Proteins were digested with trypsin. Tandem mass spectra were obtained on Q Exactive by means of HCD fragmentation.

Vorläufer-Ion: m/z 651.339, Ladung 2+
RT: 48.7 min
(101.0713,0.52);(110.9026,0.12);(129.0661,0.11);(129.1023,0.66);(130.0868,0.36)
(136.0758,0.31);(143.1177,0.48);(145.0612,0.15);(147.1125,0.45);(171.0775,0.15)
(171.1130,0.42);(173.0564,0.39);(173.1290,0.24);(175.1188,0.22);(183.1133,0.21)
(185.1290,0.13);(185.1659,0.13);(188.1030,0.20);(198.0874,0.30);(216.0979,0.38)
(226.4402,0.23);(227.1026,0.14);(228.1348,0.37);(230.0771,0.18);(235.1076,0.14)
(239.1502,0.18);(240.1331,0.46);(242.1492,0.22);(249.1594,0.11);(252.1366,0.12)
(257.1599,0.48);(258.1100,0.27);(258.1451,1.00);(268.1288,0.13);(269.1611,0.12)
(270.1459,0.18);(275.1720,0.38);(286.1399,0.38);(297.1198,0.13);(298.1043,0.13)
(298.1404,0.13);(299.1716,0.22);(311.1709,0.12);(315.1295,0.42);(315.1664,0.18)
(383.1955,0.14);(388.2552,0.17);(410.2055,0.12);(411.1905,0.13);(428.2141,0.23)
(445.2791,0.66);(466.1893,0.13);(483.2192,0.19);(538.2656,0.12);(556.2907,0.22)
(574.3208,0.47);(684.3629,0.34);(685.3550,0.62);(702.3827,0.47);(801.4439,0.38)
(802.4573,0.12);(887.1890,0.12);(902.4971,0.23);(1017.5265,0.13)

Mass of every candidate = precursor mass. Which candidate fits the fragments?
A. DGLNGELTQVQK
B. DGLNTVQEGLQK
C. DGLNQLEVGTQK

B, that is, DGLNTVQEGLQK. Matched b and y ions stand at 5 for A, 10 for B and 5 for C.

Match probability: 99%
Fragment ions: 101.0713 -> imm Q | 129.1023 -> y1-H2O | 130.0868 -> y1-NH3 | 145.0612 -> a2 | 147.1125 -> y1 | 173.0564 -> b2 | 257.1599 -> y2-H2O | 258.1451 -> a3 | 268.1288 -> b3-H2O | 275.1720 -> y2 | 286.1399 -> b3 | 297.1198 -> internal QEG-H2O | 299.1716 -> internal GLQ | 315.1295 -> internal QEG | 315.1664 -> internal NTV | 388.2552 -> y3 | 428.2141 -> internal QEGL | 445.2791 -> y4 | 483.2192 -> b5-H2O | 574.3208 -> y5 | 684.3629 -> y6-H2O | 685.3550 -> y6-NH3 | 702.3827 -> y6 | 801.4439 -> y7 | 902.4971 -> y8